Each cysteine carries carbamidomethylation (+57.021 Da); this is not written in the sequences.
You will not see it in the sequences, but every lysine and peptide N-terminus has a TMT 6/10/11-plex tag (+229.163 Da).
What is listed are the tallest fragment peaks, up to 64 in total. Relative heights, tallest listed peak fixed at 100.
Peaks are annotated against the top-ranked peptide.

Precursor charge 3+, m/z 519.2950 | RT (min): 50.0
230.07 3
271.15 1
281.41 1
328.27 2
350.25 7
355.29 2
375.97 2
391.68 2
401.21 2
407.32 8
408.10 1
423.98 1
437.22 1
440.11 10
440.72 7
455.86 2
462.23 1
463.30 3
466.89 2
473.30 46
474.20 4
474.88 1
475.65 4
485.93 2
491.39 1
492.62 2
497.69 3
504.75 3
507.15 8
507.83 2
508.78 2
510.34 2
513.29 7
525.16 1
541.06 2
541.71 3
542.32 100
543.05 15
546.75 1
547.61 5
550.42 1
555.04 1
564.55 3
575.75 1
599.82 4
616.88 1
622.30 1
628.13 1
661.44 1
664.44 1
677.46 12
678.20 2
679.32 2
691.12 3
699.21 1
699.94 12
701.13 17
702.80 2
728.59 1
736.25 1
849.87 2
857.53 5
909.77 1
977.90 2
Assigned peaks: none
Leading candidate: not identified
Neutral mass: 1554.863 Da

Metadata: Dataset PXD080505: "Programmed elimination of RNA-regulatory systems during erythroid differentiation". The study's record names Homo sapiens and Mus musculus. Sample details: material: sorted blood reticulocytes; method: TMT multiplexed, SPS-MS3 with FAIMS; fraction: BPRP fraction 06. Proteolysis was carried out with trypsin. Fragmentation type: CID. Expect fragment mass errors of up to 0.5 m/z.